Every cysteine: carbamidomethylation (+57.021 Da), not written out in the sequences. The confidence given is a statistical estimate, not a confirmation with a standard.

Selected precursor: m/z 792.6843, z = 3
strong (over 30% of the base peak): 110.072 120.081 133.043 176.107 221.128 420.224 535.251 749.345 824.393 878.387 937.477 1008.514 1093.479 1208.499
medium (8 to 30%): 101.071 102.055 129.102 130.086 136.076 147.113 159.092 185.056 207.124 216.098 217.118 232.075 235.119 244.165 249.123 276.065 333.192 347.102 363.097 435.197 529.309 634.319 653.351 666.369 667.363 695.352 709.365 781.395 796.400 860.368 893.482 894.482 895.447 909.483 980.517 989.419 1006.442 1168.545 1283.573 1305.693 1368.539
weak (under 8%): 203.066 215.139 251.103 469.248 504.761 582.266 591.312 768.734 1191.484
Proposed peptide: DYRFLELACDSQEDVDSWK, 0.99
Mods: only the fixed ones; Theoretical neutral mass: 2375.0376 Da; Matched intensity: 75%; Backbone bonds with an ion: 16 of 18; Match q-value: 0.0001; Source protein: Dynamin-3 (DNM3, Q9UQ16); Residues: 605-623; Neutral mass: 2375.031 Da
Annotated peaks: 101.071 -> immonium Q; 102.055 -> immonium E; 120.081 -> immonium F; 129.102 -> y1-H2O; 130.086 -> y1-NH3; 133.043 -> immonium C(cam); 136.076 -> immonium Y; 147.113 -> y1; 159.092 -> immonium W; 185.056 -> internal DS-H2O; 203.066 -> internal DS; 216.098 -> internal SQ; 232.075 -> internal AC; 251.103 -> a2; 276.065 -> internal CD; 333.192 -> y2; 347.102 -> internal ACD; 363.097 -> internal CDS; 420.224 -> y3; 435.197 -> b3; 504.761 -> b8 2+; 535.251 -> y4; 582.266 -> b4; 634.319 -> y5; 695.352 -> b5; 749.345 -> y6; 796.400 -> a6; 824.393 -> b6; 878.387 -> y7; 909.483 -> a7; 937.477 -> b7; 980.517 -> a8; 989.419 -> y8-NH3; 1006.442 -> y8; 1008.514 -> b8; 1093.479 -> y9; 1168.545 -> b9; 1191.484 -> y10-NH3; 1208.499 -> y10; 1283.573 -> b10; 1368.539 -> y11

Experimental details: The sample analysed here came from Homo sapiens. Conditions of this sample: material: brain; extract: sarkosyl-insoluble fraction; method: label-free LC-MS/MS, Q Exactive Plus. The proteins had been digested by trypsin. Peptides were fragmented with HCD.